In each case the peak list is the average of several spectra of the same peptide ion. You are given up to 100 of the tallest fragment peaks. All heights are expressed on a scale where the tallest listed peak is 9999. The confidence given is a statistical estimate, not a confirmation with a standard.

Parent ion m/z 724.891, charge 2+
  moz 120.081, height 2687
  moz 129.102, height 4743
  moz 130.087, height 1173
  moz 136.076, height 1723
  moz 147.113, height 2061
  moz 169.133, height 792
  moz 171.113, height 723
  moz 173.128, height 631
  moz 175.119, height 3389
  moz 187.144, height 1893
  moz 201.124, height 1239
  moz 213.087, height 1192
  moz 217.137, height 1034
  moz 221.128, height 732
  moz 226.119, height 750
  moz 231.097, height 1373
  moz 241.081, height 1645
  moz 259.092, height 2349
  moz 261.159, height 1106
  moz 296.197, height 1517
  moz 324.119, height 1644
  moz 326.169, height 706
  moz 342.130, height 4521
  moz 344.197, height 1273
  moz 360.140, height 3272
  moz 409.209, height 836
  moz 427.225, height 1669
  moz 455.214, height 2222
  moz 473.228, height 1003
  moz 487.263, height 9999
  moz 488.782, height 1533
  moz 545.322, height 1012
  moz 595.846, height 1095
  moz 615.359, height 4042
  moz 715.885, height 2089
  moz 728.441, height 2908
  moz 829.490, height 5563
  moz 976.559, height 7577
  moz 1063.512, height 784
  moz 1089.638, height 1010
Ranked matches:
* EETIFTLKPGTGR 0.99
Mods: none
Intensity explained: 69%
Backbone bonds with an ion: 8 of 12
Source protein: Endolytic murein transglycosylase (mltG, P28306)
Protein positions: 38-50
Species: Escherichia coli
Order not fixed by the main ion series: P9-G12
Matched peaks:
y(5)+ 487.263
y(9)+ 976.559
y(8)+ 829.490
b(3)-H2O+ 342.130
y(6)+ 615.359
y(1)+ 175.119
b(3)+ 360.140
y(7)+ 728.441
immonium F 120.081
b(2)+ 259.092
b(4)-H2O+ 455.214
prec-H2O++ 715.885
b(2)-H2O+ 241.081
y(9)++ 488.782
a(2)+ 231.097
internal IF 261.159
y(11)++ 595.846
y(10)++ 545.322
y(10)+ 1089.638
b(4)+ 473.228

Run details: Sampled organism(s): Escherichia coli. Fragmentation mode: HCD.